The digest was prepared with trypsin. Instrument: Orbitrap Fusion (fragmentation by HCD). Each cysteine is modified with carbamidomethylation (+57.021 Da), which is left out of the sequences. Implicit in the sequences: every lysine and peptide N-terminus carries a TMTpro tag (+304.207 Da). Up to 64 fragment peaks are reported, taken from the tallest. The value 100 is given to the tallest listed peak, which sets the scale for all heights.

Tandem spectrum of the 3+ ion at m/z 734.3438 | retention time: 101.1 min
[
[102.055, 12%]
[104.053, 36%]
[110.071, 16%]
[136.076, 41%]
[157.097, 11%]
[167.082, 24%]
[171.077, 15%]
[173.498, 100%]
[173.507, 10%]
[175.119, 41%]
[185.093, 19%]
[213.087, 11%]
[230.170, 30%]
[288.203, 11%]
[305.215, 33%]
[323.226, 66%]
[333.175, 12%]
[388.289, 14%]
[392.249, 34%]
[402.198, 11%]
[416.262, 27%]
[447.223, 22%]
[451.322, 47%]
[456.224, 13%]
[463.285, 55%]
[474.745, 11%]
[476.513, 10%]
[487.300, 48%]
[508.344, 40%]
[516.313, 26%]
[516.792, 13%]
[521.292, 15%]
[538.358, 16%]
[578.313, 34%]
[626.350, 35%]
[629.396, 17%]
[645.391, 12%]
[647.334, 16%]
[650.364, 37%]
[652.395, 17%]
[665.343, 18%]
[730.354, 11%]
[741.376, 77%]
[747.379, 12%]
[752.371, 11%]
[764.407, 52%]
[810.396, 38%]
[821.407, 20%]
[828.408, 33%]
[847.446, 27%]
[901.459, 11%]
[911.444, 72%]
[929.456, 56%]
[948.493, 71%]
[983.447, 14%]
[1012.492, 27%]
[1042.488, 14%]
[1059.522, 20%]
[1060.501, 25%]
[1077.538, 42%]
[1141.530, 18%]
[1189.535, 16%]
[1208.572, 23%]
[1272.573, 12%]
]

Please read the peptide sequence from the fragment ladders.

The precursor is at m/z 734.3438, its charge is 3+, and its neutral mass is 2200.010 Da.

Beginning at water plus a proton (19.018), read the y ions from the C-terminus:
y1 175.119: +156.101 = R
y2 288.203: +113.084 = L/I
y3 416.262: +128.059 = Q
y4 487.300: +71.038 = A
y5 650.364: +163.064 = Y
y6 764.407: +114.043 = N
y7 911.444: +147.037 = M(+15.99)
y8 1012.492: +101.048 = T
y9 1141.530: +129.038 = E
y10 1272.573: +131.043 = M
Delta (MH+ - last y): 928.44 = a gap of unknown composition

b-ion series, N-terminus onward, starting at 1.007 (a proton):
b1 392.249: +391.242 = S with the terminal +304.21
b2 463.285: +71.036 = A
b3 626.350: +163.065 = Y
b4 741.376: +115.026 = D
b5 828.408: +87.032 = S
b6 929.456: +101.048 = T
b7 1060.501: +131.045 = M
b8 1189.535: +129.034 = E

The peptide in the match is SAYDSTMETM[+15.9949]NYAQIR, at 2200.010 Da by calculation. The masses do not tell L from I, so that choice is not read from the ladders.

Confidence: 0.99
Fragment annotation: 102.055 = imm. E, 104.053 = imm. M, 136.076 = imm. Y, 175.119 = y1, 288.203 = y2, 305.215 = tag ion, 392.249 = b1, 416.262 = y3, 456.224 = y7^2+, 463.285 = b2, 487.300 = y4, 626.350 = b3, 650.364 = y5, 741.376 = b4, 747.379 = y6-NH3, 764.407 = y6, 810.396 = b5-H2O, 828.408 = b5, 847.446 = y7-CH4SO, 901.459 = a6, 911.444 = y7, 929.456 = b6, 948.493 = y8-CH4SO, 1012.492 = y8, 1042.488 = b7-H2O, 1060.501 = b7, 1077.538 = y9-CH4SO, 1141.530 = y9, 1189.535 = b8, 1208.572 = y10-CH4SO, 1272.573 = y10